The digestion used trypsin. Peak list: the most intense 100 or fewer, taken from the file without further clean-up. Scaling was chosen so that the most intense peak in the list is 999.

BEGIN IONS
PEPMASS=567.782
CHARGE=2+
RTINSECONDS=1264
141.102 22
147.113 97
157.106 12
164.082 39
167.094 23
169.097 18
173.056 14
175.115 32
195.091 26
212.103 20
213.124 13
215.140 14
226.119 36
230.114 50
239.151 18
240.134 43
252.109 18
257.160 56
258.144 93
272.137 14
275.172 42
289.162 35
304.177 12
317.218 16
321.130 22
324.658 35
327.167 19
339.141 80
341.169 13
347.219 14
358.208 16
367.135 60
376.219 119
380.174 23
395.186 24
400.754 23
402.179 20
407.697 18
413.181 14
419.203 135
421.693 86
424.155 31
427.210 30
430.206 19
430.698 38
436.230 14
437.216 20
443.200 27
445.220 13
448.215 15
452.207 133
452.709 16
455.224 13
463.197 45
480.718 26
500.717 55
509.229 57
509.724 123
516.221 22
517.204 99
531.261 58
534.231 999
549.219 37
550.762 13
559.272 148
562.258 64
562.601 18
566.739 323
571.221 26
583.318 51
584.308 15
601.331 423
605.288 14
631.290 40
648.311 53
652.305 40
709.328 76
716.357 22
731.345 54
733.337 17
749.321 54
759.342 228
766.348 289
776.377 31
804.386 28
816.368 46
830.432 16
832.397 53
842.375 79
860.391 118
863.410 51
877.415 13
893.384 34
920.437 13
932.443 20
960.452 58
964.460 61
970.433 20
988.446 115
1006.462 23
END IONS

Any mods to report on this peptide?
The answer is no.

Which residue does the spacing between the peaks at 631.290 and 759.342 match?
The residue mass of glutamine (Q) is 128.059, which matches the gap of 128.052.

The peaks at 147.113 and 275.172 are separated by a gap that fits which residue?
Observed difference: 128.059. Matching residue: glutamine (Q). Residue mass: 128.059.

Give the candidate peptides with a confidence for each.
RFDDPQTQK
Probability correct: 99%
Next best: none

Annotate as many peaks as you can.
147.113 y1, 212.103 internal QT-18, 226.119 internal PQ, 230.114 internal QT, 257.160 y2-18, 258.144 y2-17, 275.172 y2, 304.177 b2, 327.167 internal PQT, 358.208 y3-18, 376.219 y3, 380.174 b6^2, 402.179 b3-17, 419.203 b3, 421.693 b7-18^2, 430.698 b7^2, 455.224 internal PQTQ, 516.221 b4-18, 517.204 b4-17, 534.231 b4, 559.272 parent-17^2, 583.318 y5-18, 584.308 y5-17, 601.331 y5, 631.290 b5, 716.357 y6, 731.345 a6, 759.342 b6, 832.397 a7, 842.375 b7-18, 860.391 b7, 960.452 a8, 970.433 b8-18, 988.446 b8

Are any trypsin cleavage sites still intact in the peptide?
Missed sites: 1, after R1.

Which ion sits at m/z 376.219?
m/z 376.219: y3, the last 3 residues (TQK), charge 1+.

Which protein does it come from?
Heat shock 70 kDa protein 9, mitochondrial (HSP70-9, Q8GUM2), residues 126 to 134; number of other genes with the same peptide: 1.

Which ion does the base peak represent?
Ion b4 is the peak at m/z 534.231: the first 4 residues (RFDD), charge 1+.